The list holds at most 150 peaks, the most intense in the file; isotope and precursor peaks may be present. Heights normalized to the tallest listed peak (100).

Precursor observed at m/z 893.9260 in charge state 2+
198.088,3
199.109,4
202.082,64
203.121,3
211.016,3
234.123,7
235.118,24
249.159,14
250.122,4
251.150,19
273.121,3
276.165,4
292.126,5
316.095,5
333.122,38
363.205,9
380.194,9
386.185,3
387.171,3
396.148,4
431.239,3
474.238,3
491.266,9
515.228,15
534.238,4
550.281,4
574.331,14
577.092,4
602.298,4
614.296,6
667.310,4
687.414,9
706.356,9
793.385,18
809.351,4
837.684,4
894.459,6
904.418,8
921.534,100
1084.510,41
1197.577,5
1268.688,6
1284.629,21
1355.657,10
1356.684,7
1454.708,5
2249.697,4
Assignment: SNMVASIYQSSQQICK, probability 99%
Modifications: none
Monoisotopic mass: 1785.8390 Da
Mass error: -0.8 ppm
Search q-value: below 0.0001
Peak assignments: b2 = 202.082, y2 = 250.122, b3-NH3 = 316.095, b3 = 333.122, y3 = 363.205, y4-NH3 = 474.238, y4 = 491.266, y9-NH3++ = 534.238, y5-NH3 = 602.298, y6 = 706.356, y7 = 793.385, y8-NH3 = 904.418, y9 = 1084.510, y10 = 1197.577, y11 = 1284.629, y12 = 1355.657, y13 = 1454.708

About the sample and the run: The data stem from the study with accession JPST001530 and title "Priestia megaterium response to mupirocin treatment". In terms of species, the sample is from Priestia megaterium NBRC 15308 = ATCC 14581. Conditions of this sample: strain: NBRC 15308 (ATCC 14581). Protein cleavage by trypsin. Which instrument? Q Exactive.